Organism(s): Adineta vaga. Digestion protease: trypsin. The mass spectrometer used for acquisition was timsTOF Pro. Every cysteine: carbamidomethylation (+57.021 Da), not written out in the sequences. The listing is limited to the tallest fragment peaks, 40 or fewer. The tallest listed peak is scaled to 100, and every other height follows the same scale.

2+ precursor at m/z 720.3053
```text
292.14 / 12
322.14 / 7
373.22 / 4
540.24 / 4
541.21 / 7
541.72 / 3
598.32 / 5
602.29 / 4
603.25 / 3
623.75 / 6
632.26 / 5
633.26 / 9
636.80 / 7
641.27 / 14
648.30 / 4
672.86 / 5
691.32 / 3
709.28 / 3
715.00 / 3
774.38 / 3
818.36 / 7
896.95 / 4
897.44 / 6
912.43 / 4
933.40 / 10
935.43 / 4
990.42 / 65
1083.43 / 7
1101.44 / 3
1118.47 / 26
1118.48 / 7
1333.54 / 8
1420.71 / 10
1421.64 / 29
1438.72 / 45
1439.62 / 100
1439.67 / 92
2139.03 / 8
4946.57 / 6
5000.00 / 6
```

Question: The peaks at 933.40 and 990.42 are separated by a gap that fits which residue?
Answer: The step is 57.02; glycine (G) has residue mass 57.02 and matches it.

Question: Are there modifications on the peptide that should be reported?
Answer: No modification to report.

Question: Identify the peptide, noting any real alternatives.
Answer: SAYQGDSEDNTPR (0.99)

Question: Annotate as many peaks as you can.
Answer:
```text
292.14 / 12 ?
322.14 / 7 b3
373.22 / 4 y3
540.24 / 4 ?
541.21 / 7 ?
541.72 / 3 ?
598.32 / 5 ?
602.29 / 4 y5
603.25 / 3 ?
623.75 / 6 ?
632.26 / 5 y11-H2O++
633.26 / 9 ?
636.80 / 7 ?
641.27 / 14 y11++
648.30 / 4 ?
672.86 / 5 ?
691.32 / 3 ?
709.28 / 3 b7
715.00 / 3 ?
774.38 / 3 ?
818.36 / 7 y7
896.95 / 4 ?
897.44 / 6 ?
912.43 / 4 ?
933.40 / 10 y8
935.43 / 4 ?
990.42 / 65 y9
1083.43 / 7 ?
1101.44 / 3 y10-NH3
1118.47 / 26 y10
1118.48 / 7 ?
1333.54 / 8 ?
1420.71 / 10 ?
1421.64 / 29 ?
1438.72 / 45 ?
1439.62 / 100 ?
1439.67 / 92 ?
2139.03 / 8 ?
4946.57 / 6 ?
5000.00 / 6 ?
```